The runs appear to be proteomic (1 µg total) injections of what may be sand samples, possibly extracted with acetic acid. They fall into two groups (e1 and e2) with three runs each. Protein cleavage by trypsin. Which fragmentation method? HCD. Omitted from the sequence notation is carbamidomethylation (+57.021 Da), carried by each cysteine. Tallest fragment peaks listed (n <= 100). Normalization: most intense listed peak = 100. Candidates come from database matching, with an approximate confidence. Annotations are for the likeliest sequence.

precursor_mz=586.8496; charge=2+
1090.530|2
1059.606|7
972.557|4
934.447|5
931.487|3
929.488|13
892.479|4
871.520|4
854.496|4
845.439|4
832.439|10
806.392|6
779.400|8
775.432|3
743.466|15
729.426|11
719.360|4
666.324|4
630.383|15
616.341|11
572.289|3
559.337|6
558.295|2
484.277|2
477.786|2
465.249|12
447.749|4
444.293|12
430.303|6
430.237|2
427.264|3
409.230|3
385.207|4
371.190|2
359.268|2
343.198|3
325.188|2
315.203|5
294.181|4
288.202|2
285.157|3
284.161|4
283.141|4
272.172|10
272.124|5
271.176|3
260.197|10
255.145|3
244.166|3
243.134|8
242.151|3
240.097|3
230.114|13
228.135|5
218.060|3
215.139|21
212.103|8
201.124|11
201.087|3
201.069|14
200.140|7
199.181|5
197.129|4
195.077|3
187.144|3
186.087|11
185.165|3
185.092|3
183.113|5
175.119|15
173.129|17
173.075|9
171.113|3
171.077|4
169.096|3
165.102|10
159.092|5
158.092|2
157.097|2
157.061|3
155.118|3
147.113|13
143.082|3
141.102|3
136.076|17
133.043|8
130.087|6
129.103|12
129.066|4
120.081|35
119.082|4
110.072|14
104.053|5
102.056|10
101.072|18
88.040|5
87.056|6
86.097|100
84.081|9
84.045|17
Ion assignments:
84.045  Imm-E-H2O
84.081  Imm-K-NH3
86.097  Imm-L/I
101.072  Imm-Q
102.056  Imm-E
129.103  y1-H2O
130.087  y1-NH3
147.113  y1
173.129  a2
183.113  b2-H2O
201.124  b2
260.197  y2
272.124  int AEA
284.161  b3-H2O
325.188  int TQL-H2O
343.198  int TQL
359.268  y3
371.190  int AEAV
385.207  int LAEA
427.264  y8-H2O²⁺
430.303  y4
477.786  y9-H2O²⁺
630.383  y6
743.466  y7
854.496  y8-NH3
871.520  y8
1059.606  y10
Best candidate: ISTQLAEAVLK
Certainty: very high, 99%
Mods: none; Elemental formula: C52H93N13O17; Precursor error: +2.9 ppm; Share of listed intensity explained: 40%; Bonds covered: 9 of 10; Precursor neutral mass: 1171.685 Da
Probably mixed in: GGPAILQFSER, charge 2, m/z 587.82; its peaks: y1 175.119, b3 212.103, b4 283.141, y5 666.324, y6 779.400